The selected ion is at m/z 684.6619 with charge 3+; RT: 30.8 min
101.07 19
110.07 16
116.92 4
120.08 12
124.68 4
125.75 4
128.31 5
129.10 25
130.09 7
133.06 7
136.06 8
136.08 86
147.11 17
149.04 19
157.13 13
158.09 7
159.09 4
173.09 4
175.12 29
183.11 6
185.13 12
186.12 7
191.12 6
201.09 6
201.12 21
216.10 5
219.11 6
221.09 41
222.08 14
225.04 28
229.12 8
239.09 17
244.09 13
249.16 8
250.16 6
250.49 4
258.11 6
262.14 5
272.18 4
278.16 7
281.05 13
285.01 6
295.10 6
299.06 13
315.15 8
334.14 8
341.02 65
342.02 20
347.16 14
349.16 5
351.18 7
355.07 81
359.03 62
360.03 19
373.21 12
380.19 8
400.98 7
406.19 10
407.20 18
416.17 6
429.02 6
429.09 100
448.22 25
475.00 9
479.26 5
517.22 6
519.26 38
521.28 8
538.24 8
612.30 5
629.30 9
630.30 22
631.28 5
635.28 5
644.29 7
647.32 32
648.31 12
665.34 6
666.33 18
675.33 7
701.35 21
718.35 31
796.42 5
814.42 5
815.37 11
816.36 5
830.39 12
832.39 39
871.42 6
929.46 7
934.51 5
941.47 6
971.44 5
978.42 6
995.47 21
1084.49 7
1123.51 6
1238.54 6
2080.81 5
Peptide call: IATSQEAIDQYNAQATGDR
Confidence: 99%
Chemical formula: C84H134N26O34
Matched intensity: 34%
Cleavages seen: 14 of 18
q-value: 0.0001
Fragment ions: y1 175.12; y3 347.16; y4 448.22; y5 519.26; y6 647.32; y7 718.35; y8 832.39; y9 995.47; y10 1123.51; y11 1238.54; b2 185.13; b4 373.21; b6 630.30; b7 701.35; b8 814.42; b9 929.46; y1-NH3 158.09; y4-NH3 2+ 216.10; y6-H2O 629.30; y6-H2O 2+ 315.15; y8-NH3 815.37; y9-NH3 978.42; b6-H2O 612.30; b8-H2O 796.42; a2 157.13; Q immonium 101.07; Y immonium 136.08

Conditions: The origin of the sample is Saccharomyces cerevisiae. Experimental condition: material: mitochondria; genotype: fmp40 deletion; method: Orbitrap Exploris 480, DDA positive mode. The peptides come from proteins digested with trypsin. Ions fragmented via HCD.